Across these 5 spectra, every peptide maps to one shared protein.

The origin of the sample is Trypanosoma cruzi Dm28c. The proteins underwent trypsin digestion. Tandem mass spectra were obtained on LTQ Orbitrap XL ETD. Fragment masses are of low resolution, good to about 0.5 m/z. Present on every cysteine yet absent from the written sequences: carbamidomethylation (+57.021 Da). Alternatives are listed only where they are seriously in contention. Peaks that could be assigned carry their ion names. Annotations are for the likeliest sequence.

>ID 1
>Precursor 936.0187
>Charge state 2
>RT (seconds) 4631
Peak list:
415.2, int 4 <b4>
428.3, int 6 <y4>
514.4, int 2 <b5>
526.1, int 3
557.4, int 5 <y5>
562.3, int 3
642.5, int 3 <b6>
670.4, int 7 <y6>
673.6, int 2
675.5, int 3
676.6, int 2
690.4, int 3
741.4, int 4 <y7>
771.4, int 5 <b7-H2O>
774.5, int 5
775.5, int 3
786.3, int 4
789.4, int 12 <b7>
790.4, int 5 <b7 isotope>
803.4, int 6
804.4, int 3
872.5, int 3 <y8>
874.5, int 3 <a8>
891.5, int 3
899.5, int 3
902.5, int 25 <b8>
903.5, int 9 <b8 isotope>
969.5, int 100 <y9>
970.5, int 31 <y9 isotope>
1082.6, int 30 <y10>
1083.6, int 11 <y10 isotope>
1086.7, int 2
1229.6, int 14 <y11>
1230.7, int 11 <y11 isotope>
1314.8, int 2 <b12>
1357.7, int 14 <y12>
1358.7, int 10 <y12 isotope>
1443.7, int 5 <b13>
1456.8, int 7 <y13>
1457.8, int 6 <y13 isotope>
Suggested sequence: VMAIVQFLPMALEGPVR
Chance of being right: 99%
Close rivals: -

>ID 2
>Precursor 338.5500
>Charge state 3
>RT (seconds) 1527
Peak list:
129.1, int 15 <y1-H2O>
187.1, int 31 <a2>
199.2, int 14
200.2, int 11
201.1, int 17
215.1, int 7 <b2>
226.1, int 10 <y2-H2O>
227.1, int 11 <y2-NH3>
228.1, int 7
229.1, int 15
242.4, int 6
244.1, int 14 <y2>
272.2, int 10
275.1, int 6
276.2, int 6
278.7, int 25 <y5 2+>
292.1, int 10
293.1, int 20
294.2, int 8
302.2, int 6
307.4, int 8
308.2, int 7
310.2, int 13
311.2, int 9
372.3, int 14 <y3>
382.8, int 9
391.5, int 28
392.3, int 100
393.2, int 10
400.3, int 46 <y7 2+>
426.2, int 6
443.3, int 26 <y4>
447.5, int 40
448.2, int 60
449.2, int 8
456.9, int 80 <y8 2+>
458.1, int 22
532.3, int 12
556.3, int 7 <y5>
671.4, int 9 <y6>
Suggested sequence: TLKDLAKPK
Chance of being right: 99%
Close rivals: -

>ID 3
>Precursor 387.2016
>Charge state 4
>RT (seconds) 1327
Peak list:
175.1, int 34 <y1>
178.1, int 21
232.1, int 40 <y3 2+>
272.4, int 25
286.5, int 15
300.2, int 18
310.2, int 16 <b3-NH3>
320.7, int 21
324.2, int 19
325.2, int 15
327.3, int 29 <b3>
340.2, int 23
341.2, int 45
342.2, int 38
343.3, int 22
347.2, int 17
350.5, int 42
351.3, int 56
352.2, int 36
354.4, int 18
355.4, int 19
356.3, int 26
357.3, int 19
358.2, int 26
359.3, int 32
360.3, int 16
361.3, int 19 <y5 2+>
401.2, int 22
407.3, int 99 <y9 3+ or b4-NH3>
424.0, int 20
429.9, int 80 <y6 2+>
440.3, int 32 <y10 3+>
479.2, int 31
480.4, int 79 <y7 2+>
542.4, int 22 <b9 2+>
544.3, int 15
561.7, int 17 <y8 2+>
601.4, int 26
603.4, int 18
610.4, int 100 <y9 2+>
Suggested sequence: KVVPYTHEECKR
Chance of being right: 99%
Close rivals: -

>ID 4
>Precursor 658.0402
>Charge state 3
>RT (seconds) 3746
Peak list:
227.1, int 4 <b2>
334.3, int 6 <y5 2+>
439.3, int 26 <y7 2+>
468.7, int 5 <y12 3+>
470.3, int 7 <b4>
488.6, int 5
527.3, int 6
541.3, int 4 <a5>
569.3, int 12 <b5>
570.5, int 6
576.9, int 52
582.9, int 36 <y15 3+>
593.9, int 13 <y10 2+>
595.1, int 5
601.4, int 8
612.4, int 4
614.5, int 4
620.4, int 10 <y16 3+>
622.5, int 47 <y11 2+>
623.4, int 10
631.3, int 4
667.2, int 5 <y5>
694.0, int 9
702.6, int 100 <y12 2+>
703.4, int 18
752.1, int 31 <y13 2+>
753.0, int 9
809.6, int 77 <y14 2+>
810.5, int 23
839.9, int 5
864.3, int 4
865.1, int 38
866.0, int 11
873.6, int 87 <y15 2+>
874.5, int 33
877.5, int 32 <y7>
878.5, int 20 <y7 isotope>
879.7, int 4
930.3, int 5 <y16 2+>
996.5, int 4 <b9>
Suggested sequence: LLQDVCGPLVPLHELIR
Chance of being right: 99%
Close rivals: -

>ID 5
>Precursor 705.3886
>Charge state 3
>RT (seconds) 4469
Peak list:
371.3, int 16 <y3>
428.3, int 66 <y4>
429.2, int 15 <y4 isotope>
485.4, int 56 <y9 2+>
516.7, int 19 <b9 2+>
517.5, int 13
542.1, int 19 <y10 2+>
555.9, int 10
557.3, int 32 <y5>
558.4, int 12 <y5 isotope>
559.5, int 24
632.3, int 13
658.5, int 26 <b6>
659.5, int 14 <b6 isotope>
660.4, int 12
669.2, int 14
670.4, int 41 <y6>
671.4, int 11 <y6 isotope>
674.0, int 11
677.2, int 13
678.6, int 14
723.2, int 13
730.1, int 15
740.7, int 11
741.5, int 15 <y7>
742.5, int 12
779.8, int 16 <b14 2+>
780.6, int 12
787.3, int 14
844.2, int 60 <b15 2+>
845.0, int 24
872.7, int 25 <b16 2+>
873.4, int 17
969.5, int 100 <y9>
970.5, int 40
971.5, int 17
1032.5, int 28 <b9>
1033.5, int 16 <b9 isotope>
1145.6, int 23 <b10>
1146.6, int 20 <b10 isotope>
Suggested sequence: DKVMAIVQFLPMALEGPVR
Chance of being right: 99%
Close rivals: -

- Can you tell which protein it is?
  Gim5A protein (TCDM_00118, V5BTC6).

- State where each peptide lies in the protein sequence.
  DKVMAIVQFLPMALEGPVR (16-34), VMAIVQFLPMALEGPVR (18-34), TLKDLAKPK (72-80), KVVPYTHEECKR (164-175), LLQDVCGPLVPLHELIR (201-217).

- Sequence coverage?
  Together they cover 57 out of 244 residues (23%).